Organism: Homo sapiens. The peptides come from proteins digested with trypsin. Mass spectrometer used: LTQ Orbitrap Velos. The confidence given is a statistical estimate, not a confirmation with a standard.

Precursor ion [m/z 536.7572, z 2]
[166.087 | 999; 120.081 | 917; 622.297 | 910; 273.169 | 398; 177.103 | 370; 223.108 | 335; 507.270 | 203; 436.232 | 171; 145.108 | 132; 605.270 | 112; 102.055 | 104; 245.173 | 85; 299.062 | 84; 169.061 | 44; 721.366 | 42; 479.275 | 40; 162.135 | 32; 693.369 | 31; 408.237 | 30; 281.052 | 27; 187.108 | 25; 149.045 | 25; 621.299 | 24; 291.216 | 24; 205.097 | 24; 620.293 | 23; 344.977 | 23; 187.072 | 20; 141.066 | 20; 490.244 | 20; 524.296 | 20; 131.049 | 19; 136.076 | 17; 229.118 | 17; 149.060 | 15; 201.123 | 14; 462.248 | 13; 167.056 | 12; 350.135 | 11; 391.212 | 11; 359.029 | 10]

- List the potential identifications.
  {"[+144.1021]-QYADVEGF": "99%"}

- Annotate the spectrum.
  102.055,E immonium
120.081,F immonium
136.076,Y immonium
145.108,whole tag
166.087,y1
187.072,internal AD
201.123,internal VE-CO
205.097,y2-H2O
223.108,y2
229.118,internal VE
245.173,a1
273.169,b1
350.135,internal YAD
408.237,a2
436.232,b2
479.275,a3
490.244,b3-NH3
507.270,b3
605.270,b4-NH3
622.297,b4
693.369,a5
721.366,b5

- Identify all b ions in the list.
  b1, b2, b3, b4 and b5.

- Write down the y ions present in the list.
  y1 and y2.